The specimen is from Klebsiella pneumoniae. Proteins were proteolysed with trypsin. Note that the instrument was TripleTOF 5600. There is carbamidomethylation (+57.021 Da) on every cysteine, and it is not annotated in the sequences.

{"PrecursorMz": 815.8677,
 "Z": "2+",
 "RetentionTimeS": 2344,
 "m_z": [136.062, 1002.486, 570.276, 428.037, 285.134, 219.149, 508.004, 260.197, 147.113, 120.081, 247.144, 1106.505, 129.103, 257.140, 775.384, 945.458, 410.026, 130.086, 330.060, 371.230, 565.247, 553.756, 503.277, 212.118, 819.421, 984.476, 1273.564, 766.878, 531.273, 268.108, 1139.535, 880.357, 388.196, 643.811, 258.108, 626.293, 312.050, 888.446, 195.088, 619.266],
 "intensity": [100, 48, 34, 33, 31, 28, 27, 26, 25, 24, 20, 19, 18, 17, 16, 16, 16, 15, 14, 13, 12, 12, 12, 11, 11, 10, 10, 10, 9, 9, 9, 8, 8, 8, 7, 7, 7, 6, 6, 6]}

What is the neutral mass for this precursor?
A neutral mass of 1629.721 Da follows from (m/z − 1.00728) × 2.

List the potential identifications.
FVFHGGS(ph)GSSAQEIK
Conf.: high
Not ruled out: FVFHGGSGSS(ph)AQEIK, very low; FVFHGGSGS(ph)SAQEIK, very low

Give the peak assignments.
1002.486 (y11-H3PO4); 285.134 (int(FH)); 219.149 (a2); 260.197 (y2); 147.113 (y1); 120.081 (F immonium); 247.144 (b2); 129.103 (y1-H2O); 257.140 (int(FH-CO)); 945.458 (y10-H3PO4); 130.086 (y1-NH3); 371.230 (y3-H2O); 503.277 (a4); 819.421 (y8); 1273.564 (b13-H3PO4); 766.878 (parent-H3PO4 2+); 531.273 (b4); 1139.535 (y12-H3PO4); 643.811 (y13-H3PO4 2+); 258.108 (int(QE)); 888.446 (y9-H3PO4); 195.088 (int(HG)); 619.266 (y12 2+)

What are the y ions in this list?
y1, y2, y8 and y12.